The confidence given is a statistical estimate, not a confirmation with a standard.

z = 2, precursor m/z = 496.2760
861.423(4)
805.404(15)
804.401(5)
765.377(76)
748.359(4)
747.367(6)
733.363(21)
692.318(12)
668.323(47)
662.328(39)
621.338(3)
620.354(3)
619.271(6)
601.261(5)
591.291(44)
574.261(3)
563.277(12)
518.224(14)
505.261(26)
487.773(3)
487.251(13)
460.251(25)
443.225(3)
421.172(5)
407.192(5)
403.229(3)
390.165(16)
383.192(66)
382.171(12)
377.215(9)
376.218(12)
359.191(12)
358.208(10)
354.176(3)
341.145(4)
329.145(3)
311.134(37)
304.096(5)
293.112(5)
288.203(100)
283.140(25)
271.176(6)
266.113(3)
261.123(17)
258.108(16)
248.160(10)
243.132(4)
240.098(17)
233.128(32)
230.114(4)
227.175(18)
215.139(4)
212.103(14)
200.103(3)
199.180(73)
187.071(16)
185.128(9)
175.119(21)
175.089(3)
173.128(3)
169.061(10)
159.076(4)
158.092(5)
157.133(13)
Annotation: 248.160 y2; 376.218 y3; 505.261 y4; 668.323 y5; 765.377 y6; 383.192 y6++; 227.175 b2; 358.208 y3-H2O; 359.191 y3-NH3; 487.251 y4-H2O; 747.367 y6-H2O; 199.180 a2; 390.165 int(PYE); 421.172 int(YEQ); 518.224 int(PYEQ); 619.271 int(PYEQT)
Likeliest peptide: ILPYEQTK
Probability: 99%
Other candidates: none close
Modified residues: none
Molecular formula: C46H74N10O14
Precursor mass error: -1.2 ppm
Explained intensity: 40%
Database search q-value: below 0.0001
Observed mass: 990.537 Da

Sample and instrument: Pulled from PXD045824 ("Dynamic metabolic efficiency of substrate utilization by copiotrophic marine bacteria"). Species listed for the study: Alteromonas macleodii and Ruegeria pomeroyi DSS-3. Sample details: strain: DSS-3; material: cells; medium: acetate. The digesting enzyme was trypsin. These spectra were measured on Orbitrap Fusion.